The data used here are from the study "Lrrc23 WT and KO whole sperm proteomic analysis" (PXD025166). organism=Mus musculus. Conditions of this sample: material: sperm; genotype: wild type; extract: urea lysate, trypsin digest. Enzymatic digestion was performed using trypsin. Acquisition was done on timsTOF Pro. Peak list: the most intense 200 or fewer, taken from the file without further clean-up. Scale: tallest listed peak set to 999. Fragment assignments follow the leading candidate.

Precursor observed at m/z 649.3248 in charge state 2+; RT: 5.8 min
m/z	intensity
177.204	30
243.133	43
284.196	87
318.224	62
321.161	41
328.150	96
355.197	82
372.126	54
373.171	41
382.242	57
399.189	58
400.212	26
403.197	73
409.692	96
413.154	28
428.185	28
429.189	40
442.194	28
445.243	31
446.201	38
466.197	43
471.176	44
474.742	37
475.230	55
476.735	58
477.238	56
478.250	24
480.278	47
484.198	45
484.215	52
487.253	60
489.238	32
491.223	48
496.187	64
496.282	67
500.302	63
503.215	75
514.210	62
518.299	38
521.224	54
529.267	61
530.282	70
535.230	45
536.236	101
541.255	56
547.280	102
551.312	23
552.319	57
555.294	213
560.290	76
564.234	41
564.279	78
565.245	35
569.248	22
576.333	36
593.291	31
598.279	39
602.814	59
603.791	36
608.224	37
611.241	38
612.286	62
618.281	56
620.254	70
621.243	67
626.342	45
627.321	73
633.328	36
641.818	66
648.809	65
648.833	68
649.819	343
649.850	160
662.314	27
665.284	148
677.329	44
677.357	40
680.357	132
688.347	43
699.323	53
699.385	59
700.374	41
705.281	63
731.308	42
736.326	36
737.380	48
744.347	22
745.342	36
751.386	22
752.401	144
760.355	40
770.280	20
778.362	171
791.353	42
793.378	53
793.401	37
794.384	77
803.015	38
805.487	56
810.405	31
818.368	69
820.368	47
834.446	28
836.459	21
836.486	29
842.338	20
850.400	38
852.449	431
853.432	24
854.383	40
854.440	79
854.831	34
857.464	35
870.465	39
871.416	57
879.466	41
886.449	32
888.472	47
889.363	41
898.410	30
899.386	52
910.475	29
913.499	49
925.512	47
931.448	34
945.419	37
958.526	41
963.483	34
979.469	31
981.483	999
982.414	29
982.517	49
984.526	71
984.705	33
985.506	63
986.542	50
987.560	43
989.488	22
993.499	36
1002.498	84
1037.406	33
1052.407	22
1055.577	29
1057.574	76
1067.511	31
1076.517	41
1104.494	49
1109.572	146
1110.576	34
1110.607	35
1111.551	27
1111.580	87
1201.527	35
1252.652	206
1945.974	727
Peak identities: 480.278 = y4 | 551.312 = y5 +A | 680.357 = y6 +E | 751.386 = y7 +A | 852.449 = y8 +T | 981.483 = y9 +E | 1109.572 = y10 +K | 555.294 = y10^2+ | 446.201 = b3 +M[Carbamidomethyl]KE | 618.281 = b5 +TA | 818.368 = b7 +EA | 409.692 = b7^2+ | 491.223 = b8^2+ +Y | 834.446 = y8-H2O | 963.483 = y9-H2O | 428.185 = b3-H2O | 1076.517 = b9-H2O | 373.171 = internal TAEA | 1110.576 = y10 13C
Candidates, best first:
* M[Carbamidomethyl]KETAEAYLGK, 50%
* [Carbamidomethyl]-MKETAEAYLGK, 40%
The site of the modification is ambiguous.
Protein match: Endoplasmic reticulum chaperone BiP (Hspa5, P20029) | Location: 154-164